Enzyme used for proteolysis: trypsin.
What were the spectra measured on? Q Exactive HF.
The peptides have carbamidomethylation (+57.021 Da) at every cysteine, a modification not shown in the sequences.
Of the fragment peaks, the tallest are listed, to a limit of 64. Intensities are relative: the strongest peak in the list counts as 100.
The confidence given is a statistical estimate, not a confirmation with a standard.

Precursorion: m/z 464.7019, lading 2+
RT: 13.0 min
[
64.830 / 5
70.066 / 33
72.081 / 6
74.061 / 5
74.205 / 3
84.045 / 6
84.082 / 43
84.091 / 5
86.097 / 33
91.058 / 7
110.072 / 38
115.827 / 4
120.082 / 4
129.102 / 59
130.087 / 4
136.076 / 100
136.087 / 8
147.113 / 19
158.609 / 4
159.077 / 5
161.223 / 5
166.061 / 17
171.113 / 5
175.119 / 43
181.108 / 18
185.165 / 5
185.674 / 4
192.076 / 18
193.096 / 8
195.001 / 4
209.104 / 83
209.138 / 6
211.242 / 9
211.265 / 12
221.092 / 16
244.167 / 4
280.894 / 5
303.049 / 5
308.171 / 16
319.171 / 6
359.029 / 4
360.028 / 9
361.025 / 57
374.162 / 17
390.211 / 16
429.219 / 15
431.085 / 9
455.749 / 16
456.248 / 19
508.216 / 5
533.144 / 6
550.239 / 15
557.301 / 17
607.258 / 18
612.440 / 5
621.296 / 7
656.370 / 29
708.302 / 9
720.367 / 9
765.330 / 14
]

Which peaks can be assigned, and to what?
175.119 -> y1, 319.171 -> y3, 390.211 -> y4, 550.239 -> y5, 607.258 -> y6, 708.302 -> y7, 765.330 -> y8, 221.092 -> b2, 374.162 -> y8-H2O^2+, 193.096 -> a2, 74.061 -> T immonium, 136.076 -> Y immonium

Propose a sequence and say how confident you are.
{"YGTGCAGSR": 0.99}

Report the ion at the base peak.
For m/z 136.076, the assignment is Y immonium: the immonium ion of tyrosine.

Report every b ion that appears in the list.
b2.

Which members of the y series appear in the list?
y1, y3, y4, y5, y6, y7 and y8.

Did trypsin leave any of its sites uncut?
No.